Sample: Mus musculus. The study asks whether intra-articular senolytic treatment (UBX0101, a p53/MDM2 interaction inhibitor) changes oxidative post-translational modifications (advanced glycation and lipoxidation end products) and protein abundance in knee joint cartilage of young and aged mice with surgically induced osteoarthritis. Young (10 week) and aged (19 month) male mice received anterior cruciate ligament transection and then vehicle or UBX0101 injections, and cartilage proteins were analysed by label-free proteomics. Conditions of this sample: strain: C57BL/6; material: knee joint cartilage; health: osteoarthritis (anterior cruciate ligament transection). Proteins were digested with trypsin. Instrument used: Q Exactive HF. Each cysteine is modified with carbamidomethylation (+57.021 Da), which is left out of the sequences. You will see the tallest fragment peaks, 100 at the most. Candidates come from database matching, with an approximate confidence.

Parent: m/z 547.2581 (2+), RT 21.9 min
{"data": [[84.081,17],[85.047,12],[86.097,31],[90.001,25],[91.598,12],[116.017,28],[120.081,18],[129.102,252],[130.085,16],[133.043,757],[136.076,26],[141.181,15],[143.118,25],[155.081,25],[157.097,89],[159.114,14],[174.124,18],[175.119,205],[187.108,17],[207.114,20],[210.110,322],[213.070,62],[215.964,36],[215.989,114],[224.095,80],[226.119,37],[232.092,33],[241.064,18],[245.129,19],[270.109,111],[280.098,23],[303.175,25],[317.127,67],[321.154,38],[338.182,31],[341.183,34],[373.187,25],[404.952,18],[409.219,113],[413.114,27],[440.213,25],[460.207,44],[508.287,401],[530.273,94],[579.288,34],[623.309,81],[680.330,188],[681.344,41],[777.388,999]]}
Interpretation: GVCPGDVAYR, probability 0.99
Monoisotopic mass: 1092.5022 Da; Mass error: -0.5 ppm; Share of listed intensity explained: 73%; Backbone bonds with an ion: 8 of 9; Protein: Collagen alpha-2(XI) chain (Col11a2, Q64739); Location: 52-61; Species: Mus musculus
Peak annotations:
129.102	a2
133.043	imm. C(cam)
136.076	imm. Y
155.081	int. PG
157.097	b2
175.119	y1
270.109	int. PGD
317.127	b3
321.154	y2-NH3
338.182	y2
409.219	y3
440.213	int. PGDVA
460.207	y8-H2O^2
508.287	y4
623.309	y5
680.330	y6
777.388	y7